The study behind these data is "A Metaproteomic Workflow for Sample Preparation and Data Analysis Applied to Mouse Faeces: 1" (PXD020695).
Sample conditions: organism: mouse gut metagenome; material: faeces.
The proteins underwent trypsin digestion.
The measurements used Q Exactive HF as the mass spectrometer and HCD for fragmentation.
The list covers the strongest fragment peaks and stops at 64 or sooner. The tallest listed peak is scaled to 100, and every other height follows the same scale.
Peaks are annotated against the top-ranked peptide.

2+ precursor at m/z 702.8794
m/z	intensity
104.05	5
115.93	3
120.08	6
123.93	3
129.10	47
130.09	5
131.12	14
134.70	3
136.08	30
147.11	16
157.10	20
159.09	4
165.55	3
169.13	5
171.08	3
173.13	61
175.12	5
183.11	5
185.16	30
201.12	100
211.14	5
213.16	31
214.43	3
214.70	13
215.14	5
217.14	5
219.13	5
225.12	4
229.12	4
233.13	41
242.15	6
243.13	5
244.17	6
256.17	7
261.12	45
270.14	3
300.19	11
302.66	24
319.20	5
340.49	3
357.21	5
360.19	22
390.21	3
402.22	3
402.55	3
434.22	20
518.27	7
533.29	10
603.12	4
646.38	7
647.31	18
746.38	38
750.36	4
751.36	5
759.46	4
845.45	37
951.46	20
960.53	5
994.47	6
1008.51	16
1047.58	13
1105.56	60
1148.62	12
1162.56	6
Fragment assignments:
  201.12 b2
  173.13 a2
  1105.56 y9
  261.12 int(PY)
  233.13 int(PY-28)
  746.38 y6
  845.45 y7
  213.16 int(LV)
  185.16 int(LV-28)
  136.08 immonium Y
  360.19 int(VPY)
  647.31 y5
  1008.51 y8
  300.19 b3
  518.27 y4
  175.12 y1
  183.11 b2-18
  229.12 int(VE)
  390.21 y3
Interpretation: SLVPYVVEQTNR (99%)
Mods: none
Mass error: +2.4 ppm
Share of listed intensity explained: 61%
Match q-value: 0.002